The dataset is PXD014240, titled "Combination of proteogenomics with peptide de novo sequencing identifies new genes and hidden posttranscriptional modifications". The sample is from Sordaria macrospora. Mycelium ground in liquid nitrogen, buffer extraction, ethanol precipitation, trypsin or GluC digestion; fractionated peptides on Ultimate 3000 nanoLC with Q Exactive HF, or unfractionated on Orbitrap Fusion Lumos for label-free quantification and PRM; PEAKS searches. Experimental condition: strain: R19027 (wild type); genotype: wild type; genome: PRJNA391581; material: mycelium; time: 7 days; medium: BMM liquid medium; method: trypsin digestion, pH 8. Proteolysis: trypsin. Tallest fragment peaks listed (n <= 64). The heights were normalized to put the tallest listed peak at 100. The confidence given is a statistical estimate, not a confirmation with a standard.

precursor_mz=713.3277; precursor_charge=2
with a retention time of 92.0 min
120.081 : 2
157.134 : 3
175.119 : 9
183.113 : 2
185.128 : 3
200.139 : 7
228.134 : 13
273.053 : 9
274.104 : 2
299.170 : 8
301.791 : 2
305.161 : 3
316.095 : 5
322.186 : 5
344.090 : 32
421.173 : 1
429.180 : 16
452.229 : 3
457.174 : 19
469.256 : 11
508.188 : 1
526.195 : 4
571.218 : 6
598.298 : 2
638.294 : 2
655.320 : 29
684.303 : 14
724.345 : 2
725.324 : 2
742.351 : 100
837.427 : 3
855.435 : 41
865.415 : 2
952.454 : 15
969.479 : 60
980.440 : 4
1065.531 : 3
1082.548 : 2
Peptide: C[Pyro-carbamidomethyl]EALNISGEFFR
Conf.: 0.75
Peak assignments:
120.081 : 2 (imm. F)
157.134 : 3 (int(AL-CO))
175.119 : 9 (y1)
183.113 : 2 (unknown)
185.128 : 3 (int(AL))
200.139 : 7 (int(LN-CO))
228.134 : 13 (int(LN))
273.053 : 9 (b2)
274.104 : 2 (int(SGE))
299.170 : 8 (int(ALN))
301.791 : 2 (unknown)
305.161 : 3 (y2-NH3)
316.095 : 5 (a3)
322.186 : 5 (y2)
344.090 : 32 (b3)
421.173 : 1 (int(SGEF))
429.180 : 16 (a4)
452.229 : 3 (y3-NH3)
457.174 : 19 (b4)
469.256 : 11 (y3)
508.188 : 1 (unknown)
526.195 : 4 (unknown)
571.218 : 6 (b5)
598.298 : 2 (y4)
638.294 : 2 (y5-NH3)
655.320 : 29 (y5)
684.303 : 14 (b6)
724.345 : 2 (y6-H2O)
725.324 : 2 (y6-NH3)
742.351 : 100 (y6)
837.427 : 3 (y7-H2O)
855.435 : 41 (y7)
865.415 : 2 (unknown)
952.454 : 15 (y8-NH3)
969.479 : 60 (y8)
980.440 : 4 (unknown)
1065.531 : 3 (y9-NH3)
1082.548 : 2 (unknown)